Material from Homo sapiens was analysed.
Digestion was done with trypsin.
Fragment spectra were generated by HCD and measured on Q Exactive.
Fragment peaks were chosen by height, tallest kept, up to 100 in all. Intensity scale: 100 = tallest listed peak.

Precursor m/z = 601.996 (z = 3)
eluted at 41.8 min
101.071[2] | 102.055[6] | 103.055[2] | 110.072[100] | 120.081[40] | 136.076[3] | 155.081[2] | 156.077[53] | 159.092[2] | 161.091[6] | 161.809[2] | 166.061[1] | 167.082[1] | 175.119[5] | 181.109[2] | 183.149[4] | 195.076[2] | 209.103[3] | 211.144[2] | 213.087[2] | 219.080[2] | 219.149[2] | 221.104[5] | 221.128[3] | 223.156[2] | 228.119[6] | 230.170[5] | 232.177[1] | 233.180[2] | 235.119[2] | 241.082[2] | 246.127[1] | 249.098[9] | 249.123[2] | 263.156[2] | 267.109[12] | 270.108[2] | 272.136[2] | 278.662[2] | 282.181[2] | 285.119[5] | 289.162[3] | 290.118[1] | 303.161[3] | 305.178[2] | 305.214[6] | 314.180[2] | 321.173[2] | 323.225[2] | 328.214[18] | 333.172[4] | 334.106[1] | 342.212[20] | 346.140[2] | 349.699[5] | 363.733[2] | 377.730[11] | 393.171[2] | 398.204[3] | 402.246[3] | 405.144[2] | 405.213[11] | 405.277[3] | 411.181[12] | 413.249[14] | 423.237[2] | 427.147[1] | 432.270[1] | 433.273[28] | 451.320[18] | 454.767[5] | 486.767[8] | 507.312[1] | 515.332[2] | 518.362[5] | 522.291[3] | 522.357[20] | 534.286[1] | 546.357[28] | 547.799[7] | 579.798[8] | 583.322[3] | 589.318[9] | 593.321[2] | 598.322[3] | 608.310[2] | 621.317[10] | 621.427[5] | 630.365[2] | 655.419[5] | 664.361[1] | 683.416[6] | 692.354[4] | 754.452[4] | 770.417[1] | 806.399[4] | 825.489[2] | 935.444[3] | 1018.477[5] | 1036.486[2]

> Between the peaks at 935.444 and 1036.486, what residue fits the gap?
Difference 101.042, in line with threonine (T) (residue mass 101.048).

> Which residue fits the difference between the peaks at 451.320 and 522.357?
gap=71.037; residue=alanine (A); residue mass=71.037

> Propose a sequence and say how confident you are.
1. C[+57.0215]LHPLANETFVAK[+304.2071] (99%)

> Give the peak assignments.
102.055  immonium E
110.072  immonium H
120.081  immonium F
246.127  a2
282.181  int PLA
305.214  cleaved tag
393.171  b3-H2O
411.181  b3
451.320  y1
522.357  y2
593.321  a5
621.317  b5
621.427  y3
664.361  a6
692.354  b6
806.399  b7
935.444  b8
1018.477  b9-H2O
1036.486  b9

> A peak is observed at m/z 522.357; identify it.
m/z 522.357 = y2; the last 2 residues (AK), charge 1+.